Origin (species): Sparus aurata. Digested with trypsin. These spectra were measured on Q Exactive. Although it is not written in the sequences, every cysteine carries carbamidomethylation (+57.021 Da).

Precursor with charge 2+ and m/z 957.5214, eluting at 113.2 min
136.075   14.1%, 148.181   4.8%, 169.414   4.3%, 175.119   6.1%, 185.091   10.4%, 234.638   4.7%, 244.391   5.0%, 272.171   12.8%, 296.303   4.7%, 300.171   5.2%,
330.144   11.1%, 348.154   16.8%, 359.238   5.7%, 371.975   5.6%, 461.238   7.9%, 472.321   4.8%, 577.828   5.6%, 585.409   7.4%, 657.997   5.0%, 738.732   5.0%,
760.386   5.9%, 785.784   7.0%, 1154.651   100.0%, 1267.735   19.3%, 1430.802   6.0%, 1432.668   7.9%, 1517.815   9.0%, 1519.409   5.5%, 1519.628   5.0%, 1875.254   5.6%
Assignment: LGEPSYLPTQQDILLAR - 0.99
Mods: none; Error: +1.3 ppm; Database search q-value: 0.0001; Protein: G protein subunit alpha 13 (GNA13, A0A671X8G0); Neutral mass: 1913.028 Da
Interpreted peaks:
175.119	y1
359.238	y3
472.321	y4
585.409	y5
1154.651	y10
577.828	y10++
1267.735	y11
1430.802	y12
1517.815	y13
760.386	b7
185.091	PS internal
330.144	PSY-H2O internal
348.154	PSY internal
461.238	PSYL internal
136.075	imm. Y